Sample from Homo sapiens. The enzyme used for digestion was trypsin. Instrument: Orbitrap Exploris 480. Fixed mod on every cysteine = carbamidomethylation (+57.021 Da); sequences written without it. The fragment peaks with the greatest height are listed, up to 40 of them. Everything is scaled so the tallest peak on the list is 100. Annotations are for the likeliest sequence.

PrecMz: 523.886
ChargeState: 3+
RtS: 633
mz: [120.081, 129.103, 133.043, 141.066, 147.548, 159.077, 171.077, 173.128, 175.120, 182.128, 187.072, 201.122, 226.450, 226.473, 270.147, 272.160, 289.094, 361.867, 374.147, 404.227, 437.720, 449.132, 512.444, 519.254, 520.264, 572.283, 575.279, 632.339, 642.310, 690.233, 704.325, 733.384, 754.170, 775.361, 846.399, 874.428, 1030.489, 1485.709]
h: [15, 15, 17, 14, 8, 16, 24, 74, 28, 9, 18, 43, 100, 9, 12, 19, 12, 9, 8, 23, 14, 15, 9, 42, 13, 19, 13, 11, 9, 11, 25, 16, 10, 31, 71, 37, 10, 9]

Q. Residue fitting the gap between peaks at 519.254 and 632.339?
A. Measured gap 113.085 versus residue mass 113.084: a match to leucine or isoleucine (L/I).

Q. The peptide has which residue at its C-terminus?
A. Residue: arginine (R).

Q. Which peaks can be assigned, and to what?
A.
| m/z | ion |
|---|---|
| 175.120 | y1 |
| 404.227 | y4 |
| 519.254 | y5 |
| 632.339 | y6 |
| 733.384 | y7 |
| 289.094 | b2 |
| 449.132 | b3 |
| 690.233 | b6 |
| 133.043 | a1 |

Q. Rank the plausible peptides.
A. CQCPSGM(+15.99)TLDATGR
Estimated confidence: high, 99%
Could also be: -

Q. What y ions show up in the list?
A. y1, y4, y5, y6 and y7.

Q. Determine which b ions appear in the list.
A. b2, b3 and b6.